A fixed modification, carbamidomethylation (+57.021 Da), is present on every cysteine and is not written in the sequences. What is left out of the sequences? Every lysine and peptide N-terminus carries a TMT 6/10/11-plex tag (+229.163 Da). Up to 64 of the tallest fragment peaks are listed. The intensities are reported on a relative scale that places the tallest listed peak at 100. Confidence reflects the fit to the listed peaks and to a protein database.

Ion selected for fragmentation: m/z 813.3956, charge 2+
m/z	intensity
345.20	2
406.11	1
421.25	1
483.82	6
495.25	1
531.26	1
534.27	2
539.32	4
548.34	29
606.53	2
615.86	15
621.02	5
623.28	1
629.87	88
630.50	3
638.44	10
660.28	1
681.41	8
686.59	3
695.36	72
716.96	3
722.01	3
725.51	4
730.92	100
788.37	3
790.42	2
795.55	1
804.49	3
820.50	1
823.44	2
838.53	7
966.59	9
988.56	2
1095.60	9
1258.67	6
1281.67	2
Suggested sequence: DGHVSLQEYMAF
Certainty: 99%
Other possibilities: none in contention
Chemical formula: C70[13C]4H109N16[15N]O22S; Monoisotopic mass: 1624.7758 Da; Precursor error: +0.5 ppm; Share of listed intensity explained: 86%; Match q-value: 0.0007; From protein: Spectrin alpha chain, non-erythrocytic 1 (SPTAN1, Q13813); Protein positions: 2383-2394
Ion assignments: b7++ = 483.82 | y4 = 531.26 | b3 = 539.32 | b8++ = 548.34 | b9++ = 629.87 | b4 = 638.44 | b10++ = 695.36 | b5 = 725.51 | b11++ = 730.92 | y6 = 788.37 | precursor-H2O++ = 804.49 | b6-H2O = 820.50 | b6 = 838.53 | b7 = 966.59 | b8 = 1095.60 | b9 = 1258.67 | y11 = 1281.67

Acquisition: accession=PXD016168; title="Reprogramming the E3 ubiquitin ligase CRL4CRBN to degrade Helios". Organism: Homo sapiens. The sample: run type: fraction series; strain: Jurkat; material: cells; health: T-cell acute lymphoblastic leukemia cell line; time: 4 hours; tmt channels: vehicle (DMSO) x3, ALV1 1 µM, ALV2 1 µM; fraction: 14. Digested with trypsin. Instrument used: Orbitrap Fusion Lumos. Fragmentation used: CID. Fragments were measured at unit resolution, so match them within 0.5 m/z.